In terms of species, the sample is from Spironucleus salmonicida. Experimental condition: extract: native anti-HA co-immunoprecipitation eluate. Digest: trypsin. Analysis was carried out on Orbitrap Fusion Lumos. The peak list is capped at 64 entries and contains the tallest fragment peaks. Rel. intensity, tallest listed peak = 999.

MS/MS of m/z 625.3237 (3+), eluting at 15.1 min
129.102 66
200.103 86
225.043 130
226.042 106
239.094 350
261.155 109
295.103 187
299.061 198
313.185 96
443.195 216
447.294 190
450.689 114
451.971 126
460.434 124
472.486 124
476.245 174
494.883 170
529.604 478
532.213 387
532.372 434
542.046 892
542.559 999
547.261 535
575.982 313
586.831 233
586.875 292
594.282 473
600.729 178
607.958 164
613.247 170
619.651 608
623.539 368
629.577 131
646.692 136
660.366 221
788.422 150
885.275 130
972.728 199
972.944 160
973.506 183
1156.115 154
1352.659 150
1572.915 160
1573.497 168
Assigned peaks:
  619.651 precursor-NH3^3
  660.366 y6
  443.195 b4-NH3
  973.506 y9
  476.245 y4
  788.422 y7
  261.155 y2
  313.185 b3
  200.103 b2
  129.102 y1-H2O
Top candidate: QALM[Oxidation]ANQKGQQLASQNK (prob. 90%)
Mods: oxidation on M4
Formula: C76H132N26O27S
Precursor mass error: +0.9 ppm
Explained intensity: 17%
Cleavages seen: 7 of 16
Protein match: Intraflagellar transport protein 172 (SS50377_13884, V6LNU0)
Organism: Spironucleus salmonicida
Observed mass: 1872.949 Da